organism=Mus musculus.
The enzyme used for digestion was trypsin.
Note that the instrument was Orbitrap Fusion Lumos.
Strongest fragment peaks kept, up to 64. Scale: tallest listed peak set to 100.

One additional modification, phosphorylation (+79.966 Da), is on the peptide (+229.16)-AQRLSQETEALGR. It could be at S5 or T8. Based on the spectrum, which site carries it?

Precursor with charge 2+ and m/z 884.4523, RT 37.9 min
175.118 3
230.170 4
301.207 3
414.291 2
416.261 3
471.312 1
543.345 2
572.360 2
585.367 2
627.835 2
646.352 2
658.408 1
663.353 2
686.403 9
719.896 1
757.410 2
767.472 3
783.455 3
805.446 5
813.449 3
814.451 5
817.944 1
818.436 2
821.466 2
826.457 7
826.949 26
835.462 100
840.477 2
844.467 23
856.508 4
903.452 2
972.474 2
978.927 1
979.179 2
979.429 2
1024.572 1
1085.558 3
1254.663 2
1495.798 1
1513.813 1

Ion evidence (y6 at 646.352 and y8 at 903.452) fits S5, not T8. The answer is S5, corresponding to (+229.16)-AQRLS(+79.97)QETEALGR.

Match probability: 99%
Assigned peaks:
175.118: y1
416.261: y4
646.352: y6
903.452: y8
301.207: b1
585.367: b3
972.474: y9-H3PO4
1085.558: y10-H3PO4
767.472: b5-H3PO4
1024.572: b7-H3PO4
1254.663: b9-H3PO4
627.835: b9-H3PO4++
663.353: b10-H3PO4++
719.896: b11-H3PO4++
1495.798: b12-H3PO4
835.462: precursor-H3PO4++
230.170: cleaved tag